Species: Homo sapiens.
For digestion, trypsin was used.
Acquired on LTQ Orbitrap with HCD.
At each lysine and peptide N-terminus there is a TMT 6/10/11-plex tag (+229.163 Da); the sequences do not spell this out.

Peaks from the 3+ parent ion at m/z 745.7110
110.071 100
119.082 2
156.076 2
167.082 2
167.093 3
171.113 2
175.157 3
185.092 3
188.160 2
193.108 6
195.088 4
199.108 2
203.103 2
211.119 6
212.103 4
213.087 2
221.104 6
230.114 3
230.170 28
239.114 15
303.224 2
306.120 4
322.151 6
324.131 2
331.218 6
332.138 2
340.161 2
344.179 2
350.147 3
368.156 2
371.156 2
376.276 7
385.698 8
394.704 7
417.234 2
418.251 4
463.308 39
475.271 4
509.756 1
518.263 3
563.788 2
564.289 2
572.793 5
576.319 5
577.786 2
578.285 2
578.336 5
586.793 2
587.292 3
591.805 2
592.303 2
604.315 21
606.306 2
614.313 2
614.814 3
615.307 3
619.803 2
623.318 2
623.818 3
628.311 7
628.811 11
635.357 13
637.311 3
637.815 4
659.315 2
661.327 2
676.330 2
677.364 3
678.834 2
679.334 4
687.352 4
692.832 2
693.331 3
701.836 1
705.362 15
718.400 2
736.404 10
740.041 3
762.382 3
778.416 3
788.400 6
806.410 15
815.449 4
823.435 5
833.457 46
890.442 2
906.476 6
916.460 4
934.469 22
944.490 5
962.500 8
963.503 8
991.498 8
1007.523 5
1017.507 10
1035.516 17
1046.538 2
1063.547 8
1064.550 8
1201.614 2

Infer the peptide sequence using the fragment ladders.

Converting the precursor at m/z 745.7110 (3+) to neutral mass gives 2234.111 Da.

From the C-terminus, the y series, with water plus one proton (19.018) as its origin:
y1 376.276: +357.258 = K(+229.16)
y2 463.308: +87.032 = S
y3 578.336: +115.028 = D
y4 635.357: +57.021 = G
y5 736.404: +101.047 = T
y6 833.457: +97.053 = P
y7 962.500: +129.043 = E
y8 1063.547: +101.047 = T
Remaining mass between the last y ion and MH+: 1171.57 = an unassigned stretch

b ladder as read from the N-terminus, with a proton (1.007) as the base:
b1 331.218: +330.211 = T with the terminal +229.16
b2 418.251: +87.033 = S
b3 475.271: +57.020 = G
b4 604.315: +129.044 = E
b5 705.362: +101.047 = T
b6 806.410: +101.048 = T
b7 934.469: +128.059 = Q
b8 1035.516: +101.047 = T

Joining the ladders at b 1035.516 and y 1063.547: 137.06 = H

For the matched peptide, TSGETTQTHTEPTGDSK, the calculated mass is 2234.107 Da.

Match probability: 99%
Explained peaks: [(376.276, "y1"), (463.308, "y2"), (578.336, "y3"), (635.357, "y4"), (736.404, "y5"), (833.457, "y6"), (417.234, "y6++"), (962.500, "y7"), (1063.547, "y8"), (331.218, "b1"), (418.251, "b2"), (475.271, "b3"), (604.315, "b4"), (705.362, "b5"), (806.410, "b6"), (934.469, "b7"), (1035.516, "b8"), (586.793, "b9++"), (637.311, "b10++"), (701.836, "b11++"), (718.400, "y5-H2O"), (815.449, "y6-H2O"), (944.490, "y7-H2O"), (591.805, "y9-H2O++"), (687.352, "b5-H2O"), (788.400, "b6-H2O"), (916.460, "b7-H2O"), (1017.507, "b8-H2O"), (577.786, "b9-H2O++"), (628.311, "b10-H2O++"), (692.832, "b11-H2O++"), (303.224, "a1"), (576.319, "a4"), (677.364, "a5"), (778.416, "a6"), (906.476, "a7"), (1007.523, "a8"), (740.041, "precursor-NH3+++"), (171.113, "int(PT-CO)"), (185.092, "int(TT-H2O)"), (199.108, "int(PT)"), (203.103, "int(TT)"), (211.119, "int(TH-CO)"), (212.103, "int(TQ-H2O)"), (221.104, "int(TH-H2O)"), (230.114, "int(TQ)"), (239.114, "int(TH)"), (322.151, "int(THT-H2O)"), (340.161, "int(THT)"), (350.147, "int(HTE-H2O)"), (368.156, "int(HTE)"), (371.156, "int(PTGD)"), (110.071, "imm. H"), (230.170, "whole tag"), (578.285, "b9-H2O++ isotope"), (587.292, "b9++ isotope"), (592.303, "y9-H2O++ isotope"), (628.811, "b10-H2O++ isotope"), (637.815, "b10++ isotope"), (693.331, "b11-H2O++ isotope"), (963.503, "y7 isotope"), (1064.550, "y8 isotope")]